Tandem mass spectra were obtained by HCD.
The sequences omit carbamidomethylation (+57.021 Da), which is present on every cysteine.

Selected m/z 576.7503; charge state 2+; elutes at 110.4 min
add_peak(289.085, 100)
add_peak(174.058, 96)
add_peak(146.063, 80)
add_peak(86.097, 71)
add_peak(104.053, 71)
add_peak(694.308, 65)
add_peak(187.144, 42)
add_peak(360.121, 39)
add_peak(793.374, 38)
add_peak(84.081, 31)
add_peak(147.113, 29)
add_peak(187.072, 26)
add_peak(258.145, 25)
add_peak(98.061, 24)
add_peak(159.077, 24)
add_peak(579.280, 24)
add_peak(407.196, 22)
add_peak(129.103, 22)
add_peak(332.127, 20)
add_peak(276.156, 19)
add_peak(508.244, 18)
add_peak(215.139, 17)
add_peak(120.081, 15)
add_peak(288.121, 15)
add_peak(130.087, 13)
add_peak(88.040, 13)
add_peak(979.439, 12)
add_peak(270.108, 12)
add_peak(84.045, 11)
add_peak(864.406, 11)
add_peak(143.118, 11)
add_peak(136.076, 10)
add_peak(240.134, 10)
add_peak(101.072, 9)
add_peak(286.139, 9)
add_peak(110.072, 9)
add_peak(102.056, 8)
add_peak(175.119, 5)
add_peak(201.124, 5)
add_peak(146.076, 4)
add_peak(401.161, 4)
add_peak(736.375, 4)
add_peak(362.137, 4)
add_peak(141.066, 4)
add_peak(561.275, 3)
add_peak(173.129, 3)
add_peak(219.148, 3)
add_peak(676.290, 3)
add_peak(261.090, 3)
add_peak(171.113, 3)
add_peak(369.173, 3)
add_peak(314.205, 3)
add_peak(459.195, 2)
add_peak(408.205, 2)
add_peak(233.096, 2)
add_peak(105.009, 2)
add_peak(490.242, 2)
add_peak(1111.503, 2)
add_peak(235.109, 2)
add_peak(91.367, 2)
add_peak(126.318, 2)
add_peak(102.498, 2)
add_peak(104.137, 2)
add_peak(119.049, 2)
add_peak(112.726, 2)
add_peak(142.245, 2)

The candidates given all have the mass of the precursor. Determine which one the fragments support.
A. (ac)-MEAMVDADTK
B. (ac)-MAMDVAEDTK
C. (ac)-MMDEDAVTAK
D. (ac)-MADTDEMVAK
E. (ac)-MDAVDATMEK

Answer: E
The number of matched b and y ions is 3 for A, 3 for B, 3 for C, 5 for D and 13 for E.

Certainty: almost certain, 99%
Fragment assignments: b(2) 289.085, b(1) 174.058, a(1) 146.063, imm M 104.053, y(6) 694.308, b(3) 360.121, y(7) 793.374, imm K-NH3 84.081, y(1) 147.113, int. DA 187.072, y(2)-H2O 258.145, int. DA-CO 159.077, y(5) 579.280, y(3) 407.196, y(1)-H2O 129.103, a(3) 332.127, y(2) 276.156, y(4) 508.244, int. DAT 288.121, y(1)-NH3 130.087, imm D 88.040, y(9) 979.439, int. DAT-H2O 270.108, imm E-H2O 84.045, y(8) 864.406, int. AV-CO 143.118, int. DAV 286.139, imm E 102.056, int. TME 362.137, y(5)-H2O 561.275, y(6)-H2O 676.290, a(2) 261.090, int. AV 171.113, b(4) 459.195, int. TM 233.096